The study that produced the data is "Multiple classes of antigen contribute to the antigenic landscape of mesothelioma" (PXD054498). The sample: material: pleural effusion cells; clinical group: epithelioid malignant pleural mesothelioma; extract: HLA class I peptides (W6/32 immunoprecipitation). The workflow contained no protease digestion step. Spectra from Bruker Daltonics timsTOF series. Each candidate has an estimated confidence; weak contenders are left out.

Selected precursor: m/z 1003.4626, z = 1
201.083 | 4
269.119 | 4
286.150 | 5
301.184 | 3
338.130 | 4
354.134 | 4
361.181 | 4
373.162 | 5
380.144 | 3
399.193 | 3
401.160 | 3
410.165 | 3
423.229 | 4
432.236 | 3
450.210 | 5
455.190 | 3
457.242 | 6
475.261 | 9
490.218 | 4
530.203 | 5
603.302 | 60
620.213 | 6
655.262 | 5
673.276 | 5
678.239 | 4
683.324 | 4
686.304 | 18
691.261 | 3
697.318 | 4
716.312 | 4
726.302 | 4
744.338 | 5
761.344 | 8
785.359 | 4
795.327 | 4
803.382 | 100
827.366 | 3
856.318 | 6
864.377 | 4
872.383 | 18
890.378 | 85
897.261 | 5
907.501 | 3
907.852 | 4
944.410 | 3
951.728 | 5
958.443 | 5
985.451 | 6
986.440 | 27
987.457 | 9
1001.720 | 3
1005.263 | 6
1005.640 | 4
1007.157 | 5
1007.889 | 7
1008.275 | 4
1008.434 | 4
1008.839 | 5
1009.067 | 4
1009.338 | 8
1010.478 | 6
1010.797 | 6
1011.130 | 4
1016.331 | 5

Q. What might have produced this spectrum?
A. AEAEERGEL
Conf.: very strong

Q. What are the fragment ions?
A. 201.083 b2 | 286.150 int(ER) | 373.162 a4 | 401.160 b4 | 457.242 y4-NH3 | 530.203 b5 | 603.302 y5 | 686.304 b6 | 726.302 b7-NH3 | 785.359 y7-H2O | 803.382 y7 | 985.451 p-H2O | 986.440 p-NH3 | 987.457 p-NH3 13C

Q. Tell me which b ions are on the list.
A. b2, b4, b5 and b6.

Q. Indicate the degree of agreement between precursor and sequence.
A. The m/z should be 1003.4691 in theory, so the error is -6.5 ppm.

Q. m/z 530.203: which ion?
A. Identity of m/z 530.203: b5 - the first 5 residues (AEAEE), charge 1+.

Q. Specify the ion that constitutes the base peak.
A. m/z 803.382: y7, the last 7 residues (AEERGEL), charge 1+.